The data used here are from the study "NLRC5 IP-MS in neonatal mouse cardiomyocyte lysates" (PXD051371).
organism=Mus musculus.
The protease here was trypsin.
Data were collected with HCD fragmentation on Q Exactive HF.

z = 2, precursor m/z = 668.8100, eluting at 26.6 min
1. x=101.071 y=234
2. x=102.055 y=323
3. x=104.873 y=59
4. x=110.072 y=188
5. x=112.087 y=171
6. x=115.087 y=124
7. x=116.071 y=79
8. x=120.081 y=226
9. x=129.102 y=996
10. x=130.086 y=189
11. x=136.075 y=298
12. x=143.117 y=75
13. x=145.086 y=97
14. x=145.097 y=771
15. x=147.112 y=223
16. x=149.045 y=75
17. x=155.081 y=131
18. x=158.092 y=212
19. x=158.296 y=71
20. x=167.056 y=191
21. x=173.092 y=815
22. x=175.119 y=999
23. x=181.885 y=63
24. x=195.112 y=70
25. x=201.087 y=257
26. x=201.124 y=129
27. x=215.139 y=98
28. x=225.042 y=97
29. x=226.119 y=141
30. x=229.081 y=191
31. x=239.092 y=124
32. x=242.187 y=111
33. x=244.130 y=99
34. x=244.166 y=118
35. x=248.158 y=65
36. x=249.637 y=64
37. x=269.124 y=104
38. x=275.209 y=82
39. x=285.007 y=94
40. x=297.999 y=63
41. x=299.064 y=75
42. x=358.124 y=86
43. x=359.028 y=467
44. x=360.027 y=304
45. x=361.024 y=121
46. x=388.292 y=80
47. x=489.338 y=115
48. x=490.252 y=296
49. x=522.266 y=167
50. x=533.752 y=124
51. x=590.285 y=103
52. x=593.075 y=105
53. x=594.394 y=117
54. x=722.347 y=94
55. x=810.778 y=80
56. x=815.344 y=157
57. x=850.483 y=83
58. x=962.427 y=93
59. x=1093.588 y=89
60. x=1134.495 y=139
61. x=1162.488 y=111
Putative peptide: (fo)-EAETRAEFAER (prob. 70%); else other (prob. 30%)
Observed mass: 1335.605 Da
Explained peaks: 102.055 -> imm E | 112.087 -> imm R-NH3 | 120.081 -> imm F | 158.092 -> y1-NH3 | 175.119 -> y1 | 201.087 -> a2 | 229.081 -> b2 | 358.124 -> b3 | 490.252 -> y8 2+ | 522.266 -> y4 | 590.285 -> y10 2+ | 722.347 -> y6 | 815.344 -> b7 | 962.427 -> b8 | 1162.488 -> b10